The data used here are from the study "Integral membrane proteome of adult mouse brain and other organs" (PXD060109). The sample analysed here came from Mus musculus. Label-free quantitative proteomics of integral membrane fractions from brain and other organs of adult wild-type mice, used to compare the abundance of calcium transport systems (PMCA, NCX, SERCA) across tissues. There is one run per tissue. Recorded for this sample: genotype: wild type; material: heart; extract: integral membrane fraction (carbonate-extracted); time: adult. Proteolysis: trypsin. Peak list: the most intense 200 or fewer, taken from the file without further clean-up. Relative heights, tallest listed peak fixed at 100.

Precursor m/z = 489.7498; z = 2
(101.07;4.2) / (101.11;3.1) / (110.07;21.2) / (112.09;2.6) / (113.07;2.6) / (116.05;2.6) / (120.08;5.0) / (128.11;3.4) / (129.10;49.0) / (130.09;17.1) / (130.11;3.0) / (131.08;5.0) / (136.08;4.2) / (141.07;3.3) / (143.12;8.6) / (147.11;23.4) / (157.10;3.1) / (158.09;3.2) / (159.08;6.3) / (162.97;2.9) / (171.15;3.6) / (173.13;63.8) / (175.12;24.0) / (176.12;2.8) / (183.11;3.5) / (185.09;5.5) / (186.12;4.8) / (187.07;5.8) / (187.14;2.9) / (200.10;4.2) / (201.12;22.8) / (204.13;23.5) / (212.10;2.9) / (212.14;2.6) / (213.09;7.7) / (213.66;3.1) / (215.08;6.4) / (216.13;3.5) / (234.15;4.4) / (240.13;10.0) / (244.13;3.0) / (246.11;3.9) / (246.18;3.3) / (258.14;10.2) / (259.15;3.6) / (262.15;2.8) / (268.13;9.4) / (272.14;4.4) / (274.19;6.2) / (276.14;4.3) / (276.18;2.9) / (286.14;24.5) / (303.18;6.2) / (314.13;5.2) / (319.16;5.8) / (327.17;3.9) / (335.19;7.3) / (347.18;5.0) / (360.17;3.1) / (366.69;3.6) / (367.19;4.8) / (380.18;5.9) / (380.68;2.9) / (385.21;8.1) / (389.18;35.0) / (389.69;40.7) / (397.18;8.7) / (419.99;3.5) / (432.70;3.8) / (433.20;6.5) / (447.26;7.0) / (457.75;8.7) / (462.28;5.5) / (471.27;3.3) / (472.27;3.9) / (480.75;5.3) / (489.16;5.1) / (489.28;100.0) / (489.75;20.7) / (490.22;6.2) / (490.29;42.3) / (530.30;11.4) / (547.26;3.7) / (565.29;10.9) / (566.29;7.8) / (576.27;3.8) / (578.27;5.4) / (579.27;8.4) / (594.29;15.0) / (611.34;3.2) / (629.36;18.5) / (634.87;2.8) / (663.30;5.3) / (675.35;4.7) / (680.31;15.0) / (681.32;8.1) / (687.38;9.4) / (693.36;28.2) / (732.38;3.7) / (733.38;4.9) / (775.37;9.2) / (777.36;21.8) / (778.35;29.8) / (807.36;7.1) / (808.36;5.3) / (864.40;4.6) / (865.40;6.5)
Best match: [+27.9949]-GTVVM[+15.9949]KDGK
Probability: 0.55
Alternative assignments: GT[+27.9949]VVM[+15.9949]KDGK, probability 0.20
Same sequence; the site is what is uncertain.
Annotated peaks, assuming the first: y1-H2O at 129.10 | y6 at 693.36 | b3 at 286.14 | y2 at 204.13 | y1 at 147.11 | parent^2+ at 489.75 | y6-CH4SO at 629.36 | y1-NH3 at 130.09 | y5 at 594.29 | y5-CH4SO at 530.30 | a3 at 258.14 | b3-H2O at 268.13 | b7 at 775.37 | parent-CH4SO^2+ at 457.75 | b4 at 385.21 | y4 at 447.26 | a2 at 159.08 | y3 at 319.16 | b2 at 187.07 | parent-H2O^2+ at 480.75 | y6^2+ at 347.18 | y2-H2O at 186.12 | b4-H2O at 367.19 | y6-H2O at 675.35 | y5-H2O at 576.27 | a3 isotope at 259.15 | imm(K) at 101.11 | y1-H2O isotope at 130.11